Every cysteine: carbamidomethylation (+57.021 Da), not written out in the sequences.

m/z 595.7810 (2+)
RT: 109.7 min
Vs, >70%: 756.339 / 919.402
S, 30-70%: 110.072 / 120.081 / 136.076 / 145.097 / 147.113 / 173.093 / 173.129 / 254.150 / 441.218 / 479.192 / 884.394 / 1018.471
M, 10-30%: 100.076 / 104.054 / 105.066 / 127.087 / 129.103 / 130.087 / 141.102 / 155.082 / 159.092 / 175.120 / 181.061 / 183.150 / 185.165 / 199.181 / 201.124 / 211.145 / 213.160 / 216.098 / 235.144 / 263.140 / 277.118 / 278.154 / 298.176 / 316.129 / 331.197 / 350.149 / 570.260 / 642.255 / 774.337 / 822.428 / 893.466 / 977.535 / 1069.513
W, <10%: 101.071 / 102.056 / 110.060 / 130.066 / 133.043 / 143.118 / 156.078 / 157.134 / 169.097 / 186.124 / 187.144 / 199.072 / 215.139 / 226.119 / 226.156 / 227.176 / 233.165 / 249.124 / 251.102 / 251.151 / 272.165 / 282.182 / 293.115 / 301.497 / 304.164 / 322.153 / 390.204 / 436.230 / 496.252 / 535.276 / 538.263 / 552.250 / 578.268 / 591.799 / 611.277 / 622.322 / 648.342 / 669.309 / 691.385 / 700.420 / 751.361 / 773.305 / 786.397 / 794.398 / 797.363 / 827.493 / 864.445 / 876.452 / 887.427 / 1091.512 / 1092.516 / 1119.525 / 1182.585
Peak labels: 147.113 y1 | 278.154 y2 | 441.218 y3 | 570.260 y4 | 756.339 y5 | 919.402 y6 | 1018.471 y7 | 1119.525 y8 | 173.093 b2 | 272.165 b3 | 129.103 y1-H2O | 130.087 y1-NH3 | 552.250 y4-H2O | 277.118 y4-NH3^2+ | 155.082 b2-H2O | 254.150 b3-H2O | 145.097 a2 | 479.192 int. YWE | 642.255 int. YWEY | 102.056 imm. E | 104.054 imm. M | 136.076 imm. Y | 159.092 imm. W
Rank 1: ATVYWEYMK
P(correct): 0.99
Mods: none
Elemental formula: C57H79N11O15S
Theoretical neutral mass: 1189.5478 Da
Precursor mass error: -0.3 ppm
Share of listed intensity explained: 44%
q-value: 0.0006
Residues whose order the peaks leave open: none

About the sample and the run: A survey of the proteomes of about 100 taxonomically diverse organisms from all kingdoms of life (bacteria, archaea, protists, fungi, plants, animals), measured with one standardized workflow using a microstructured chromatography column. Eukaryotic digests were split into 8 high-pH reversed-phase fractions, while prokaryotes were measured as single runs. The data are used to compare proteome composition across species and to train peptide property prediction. Conditions of this sample: organism: Gallus gallus; fraction: high-pH fraction 7. Protein digestion was performed with trypsin. Fragmentation: HCD; instrument: Q Exactive.